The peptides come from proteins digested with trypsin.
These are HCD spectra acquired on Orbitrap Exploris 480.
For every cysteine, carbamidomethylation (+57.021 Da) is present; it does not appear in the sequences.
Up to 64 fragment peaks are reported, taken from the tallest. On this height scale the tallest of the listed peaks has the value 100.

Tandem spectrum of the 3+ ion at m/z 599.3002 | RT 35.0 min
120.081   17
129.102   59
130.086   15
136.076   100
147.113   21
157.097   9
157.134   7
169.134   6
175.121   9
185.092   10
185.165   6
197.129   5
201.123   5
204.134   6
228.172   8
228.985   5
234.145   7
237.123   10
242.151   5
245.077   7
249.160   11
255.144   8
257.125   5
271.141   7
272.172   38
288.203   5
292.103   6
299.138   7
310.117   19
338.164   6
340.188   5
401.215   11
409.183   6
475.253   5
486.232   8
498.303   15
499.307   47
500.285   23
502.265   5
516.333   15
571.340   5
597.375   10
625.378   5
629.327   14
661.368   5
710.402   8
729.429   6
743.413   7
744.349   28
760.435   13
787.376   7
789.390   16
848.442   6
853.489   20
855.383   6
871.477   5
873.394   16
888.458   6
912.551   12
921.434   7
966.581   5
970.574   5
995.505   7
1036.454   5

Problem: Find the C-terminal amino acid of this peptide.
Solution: Arginine (R).

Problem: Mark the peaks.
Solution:
- y1, 175.121
- y2, 272.172
- y3, 401.215
- y4, 500.285
- y5, 629.327
- y6, 744.349
- y7, 873.394
- y8, 1036.454
- b2, 228.172
- b5, 498.303
- b6, 597.375
- b7, 760.435
- y2-NH3, 255.144
- y7-H2O, 855.383
- b7-NH3, 743.413
- VNG internal, 271.141
- imm(Y), 136.076

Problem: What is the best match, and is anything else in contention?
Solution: VKVNGVYYEDEVEPR
Reliability: 99%

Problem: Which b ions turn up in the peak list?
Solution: b2, b5, b6 and b7.

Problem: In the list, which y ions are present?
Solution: y1, y2, y3, y4, y5, y6, y7 and y8.

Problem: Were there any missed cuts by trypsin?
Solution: 1 in total, after K2.